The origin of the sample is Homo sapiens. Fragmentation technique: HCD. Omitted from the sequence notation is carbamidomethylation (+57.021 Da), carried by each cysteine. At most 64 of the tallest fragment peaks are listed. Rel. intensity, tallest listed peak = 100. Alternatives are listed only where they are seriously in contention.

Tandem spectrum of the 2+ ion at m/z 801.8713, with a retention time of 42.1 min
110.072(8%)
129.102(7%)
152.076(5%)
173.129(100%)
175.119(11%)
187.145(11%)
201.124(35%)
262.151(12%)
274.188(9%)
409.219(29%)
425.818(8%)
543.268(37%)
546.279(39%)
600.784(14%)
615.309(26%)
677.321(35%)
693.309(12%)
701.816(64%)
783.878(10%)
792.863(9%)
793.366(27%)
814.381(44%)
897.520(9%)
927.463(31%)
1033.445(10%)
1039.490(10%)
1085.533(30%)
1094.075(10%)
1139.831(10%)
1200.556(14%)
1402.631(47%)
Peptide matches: {"TVSDDGTLHMHFSR": "very high"}
PTMs: none
Chemical formula: C67H103N21O23S
Error: +1.5 ppm
Matched intensity: 81%
Cleavages seen: 10 of 13
Neutral mass: 1601.728 Da
Residues the ladder does not order: T1-V2, S3-D4, G6-T7
Assignments:
175.119 y1
262.151 y2
409.219 y3
546.279 y4
677.321 y5
814.381 y6
927.463 y7
1085.533 y9
543.268 y9++
1200.556 y10
600.784 y10++
1402.631 y12
701.816 y12++
201.124 b2
173.129 a2
792.863 precursor-H2O++
793.366 precursor-NH3++
110.072 imm H